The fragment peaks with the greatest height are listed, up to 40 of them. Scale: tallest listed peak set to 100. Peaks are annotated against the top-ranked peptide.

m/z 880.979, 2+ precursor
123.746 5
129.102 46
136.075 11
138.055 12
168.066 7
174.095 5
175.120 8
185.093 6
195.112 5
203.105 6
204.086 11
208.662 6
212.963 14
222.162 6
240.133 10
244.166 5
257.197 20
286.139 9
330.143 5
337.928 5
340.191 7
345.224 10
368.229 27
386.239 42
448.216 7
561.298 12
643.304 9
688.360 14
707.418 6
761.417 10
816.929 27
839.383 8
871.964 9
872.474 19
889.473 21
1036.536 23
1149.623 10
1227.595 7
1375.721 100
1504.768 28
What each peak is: y1 at 175.120 | y3 at 345.224 | y5 at 561.298 | y7 at 761.417 | y8 at 889.473 | y9 at 1036.536 | y10 at 1149.623 | y12 at 1375.721 | y12++ at 688.360 | y13 at 1504.768 | y14++ at 816.929 | b2 at 257.197 | b3 at 386.239 | b7 at 872.474 | b3-H2O at 368.229 | b6-H2O at 707.418 | prec-H2O++ at 871.964
Match: KKEPELFQTVSEGLR
Reliability: firm
Modifications: none; Chemical formula: C78H129N21O25; From protein: EH domain-containing protein 1 (EHD1, Q5E9R3); Precursor neutral mass: 1759.943 Da

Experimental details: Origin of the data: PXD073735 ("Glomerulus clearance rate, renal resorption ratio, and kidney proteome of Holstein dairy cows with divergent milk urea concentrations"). The sample was obtained from Bos taurus. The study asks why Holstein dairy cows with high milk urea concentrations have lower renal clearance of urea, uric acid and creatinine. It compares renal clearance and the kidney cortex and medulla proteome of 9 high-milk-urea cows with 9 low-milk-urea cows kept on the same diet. Sample conditions: strain: German Holstein; material: kidney cortex and medulla; medium: total mixed ration, 15% crude protein. The protein sample was treated with trypsin for digestion. Tandem mass spectra were obtained on Q Exactive HF.